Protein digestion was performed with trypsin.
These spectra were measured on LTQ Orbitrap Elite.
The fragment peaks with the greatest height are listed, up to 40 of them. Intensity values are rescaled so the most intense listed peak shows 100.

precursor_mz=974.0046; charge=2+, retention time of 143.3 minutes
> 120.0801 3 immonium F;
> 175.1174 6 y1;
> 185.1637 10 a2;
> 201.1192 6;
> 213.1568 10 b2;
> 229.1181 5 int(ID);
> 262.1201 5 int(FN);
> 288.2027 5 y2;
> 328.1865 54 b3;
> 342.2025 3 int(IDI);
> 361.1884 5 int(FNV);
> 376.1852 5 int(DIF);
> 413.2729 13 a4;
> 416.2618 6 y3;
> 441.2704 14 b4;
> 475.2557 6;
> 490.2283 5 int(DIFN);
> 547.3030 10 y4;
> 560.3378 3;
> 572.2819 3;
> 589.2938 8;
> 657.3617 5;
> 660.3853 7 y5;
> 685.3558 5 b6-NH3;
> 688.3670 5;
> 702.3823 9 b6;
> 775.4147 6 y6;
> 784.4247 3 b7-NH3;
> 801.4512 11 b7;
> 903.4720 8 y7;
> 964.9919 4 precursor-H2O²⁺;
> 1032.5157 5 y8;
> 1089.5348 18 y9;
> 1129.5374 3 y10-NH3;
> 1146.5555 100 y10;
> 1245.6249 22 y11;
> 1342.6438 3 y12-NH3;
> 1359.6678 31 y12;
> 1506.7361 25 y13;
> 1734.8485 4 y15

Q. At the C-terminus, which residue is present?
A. R (arginine).

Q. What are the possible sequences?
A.
1. VIDIFNVGGEQDIMQLR | 99%

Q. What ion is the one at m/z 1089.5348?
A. m/z 1089.5348, ion y9, the last 9 residues (GEQDIMQLR), charge 1+.

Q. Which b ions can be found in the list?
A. b2, b3, b4, b6 and b7.

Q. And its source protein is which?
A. Metalloendopeptidase (HPBE_LOCUS26583, A0A183GV64), residues 25 to 41; it is shared, with other genes numbering 4.